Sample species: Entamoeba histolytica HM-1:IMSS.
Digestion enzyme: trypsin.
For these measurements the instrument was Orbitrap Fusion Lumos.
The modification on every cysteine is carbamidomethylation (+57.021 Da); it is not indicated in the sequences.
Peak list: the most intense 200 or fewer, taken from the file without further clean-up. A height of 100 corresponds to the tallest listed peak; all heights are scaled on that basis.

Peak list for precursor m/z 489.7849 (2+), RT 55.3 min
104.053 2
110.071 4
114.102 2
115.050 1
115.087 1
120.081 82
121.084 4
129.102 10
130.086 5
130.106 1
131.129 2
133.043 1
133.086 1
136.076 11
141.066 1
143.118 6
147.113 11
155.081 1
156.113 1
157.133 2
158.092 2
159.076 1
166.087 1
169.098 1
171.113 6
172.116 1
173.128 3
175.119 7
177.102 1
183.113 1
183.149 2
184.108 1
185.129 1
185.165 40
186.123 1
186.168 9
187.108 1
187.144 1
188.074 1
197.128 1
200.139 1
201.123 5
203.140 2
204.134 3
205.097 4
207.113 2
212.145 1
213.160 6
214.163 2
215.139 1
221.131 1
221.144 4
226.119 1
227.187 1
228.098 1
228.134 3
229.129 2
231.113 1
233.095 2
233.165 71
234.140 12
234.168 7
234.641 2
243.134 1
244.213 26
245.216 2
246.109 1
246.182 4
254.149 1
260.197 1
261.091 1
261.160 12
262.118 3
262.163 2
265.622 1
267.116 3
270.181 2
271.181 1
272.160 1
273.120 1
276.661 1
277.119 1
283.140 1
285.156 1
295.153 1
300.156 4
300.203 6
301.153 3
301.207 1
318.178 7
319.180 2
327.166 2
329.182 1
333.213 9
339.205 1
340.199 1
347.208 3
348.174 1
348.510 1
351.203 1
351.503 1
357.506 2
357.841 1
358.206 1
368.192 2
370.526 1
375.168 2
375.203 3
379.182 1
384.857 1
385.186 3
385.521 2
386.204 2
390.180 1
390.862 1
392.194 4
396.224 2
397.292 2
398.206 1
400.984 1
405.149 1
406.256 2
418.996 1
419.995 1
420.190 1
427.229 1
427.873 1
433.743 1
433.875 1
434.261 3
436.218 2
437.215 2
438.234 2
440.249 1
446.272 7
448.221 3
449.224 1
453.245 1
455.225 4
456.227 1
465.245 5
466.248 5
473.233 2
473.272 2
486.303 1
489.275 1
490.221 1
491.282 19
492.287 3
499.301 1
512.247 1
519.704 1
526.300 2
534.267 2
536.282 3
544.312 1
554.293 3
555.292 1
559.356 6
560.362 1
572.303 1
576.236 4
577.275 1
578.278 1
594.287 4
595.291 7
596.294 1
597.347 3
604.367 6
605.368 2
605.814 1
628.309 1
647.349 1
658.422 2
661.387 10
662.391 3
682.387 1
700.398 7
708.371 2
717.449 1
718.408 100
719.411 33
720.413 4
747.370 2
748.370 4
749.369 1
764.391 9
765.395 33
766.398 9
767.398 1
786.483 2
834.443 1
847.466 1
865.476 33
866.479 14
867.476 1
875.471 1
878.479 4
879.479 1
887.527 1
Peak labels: y1 at 147.11 | y2 at 246.18 | y3 at 333.21 | y4 at 434.26 | y6 at 604.37 | y7 at 661.39 | y8 at 718.41 | y9 at 865.48 | b2 at 261.16 | b3 at 318.18 | b4 at 375.20 | y1-H2O at 129.10 | y1-NH3 at 130.09 | y5-H2O at 473.27 | y8-H2O at 700.40 | y9-H2O at 847.47 | a2 at 233.17 | a4 at 347.21 | GG internal at 115.05 | GT-H2O internal at 141.07 | GI-CO internal at 143.12 | GT internal at 159.08 | SV-H2O internal at 169.10 | GI internal at 171.11 | FG-CO internal at 177.10 | SV internal at 187.11 | FG internal at 205.10 | GTS-H2O internal at 228.10 | GGI internal at 228.13 | GTS internal at 246.11 | IGT-H2O internal at 254.15 | FGG internal at 262.12 | IGT internal at 272.16 | GGIG internal at 285.16 | GIGT internal at 329.18 | imm(F) at 120.08 | imm(F) isotope at 121.08 | y1-H2O isotope at 130.11 | GI internal isotope at 172.12 | a2 isotope at 234.17 | b2 isotope at 262.16 | b3 isotope at 319.18 | y6 isotope at 605.37 | y7 isotope at 662.39 | y8 isotope at 719.41 | y8 2nd isotope at 720.41 | y9 isotope at 866.48 | y9 2nd isotope at 867.48
Leading candidate: LFGGIGTSVK
Chance of being right: 0.99
Mods: none
Theoretical neutral mass: 977.5546 Da
Precursor error: +0.7 ppm
Backbone bonds with an ion: 8 of 9
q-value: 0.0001
Protein match: Spindle pole body component (EHI_043950, B1N426)
Taxon: Entamoeba histolytica
Order taken from the database: I5-G6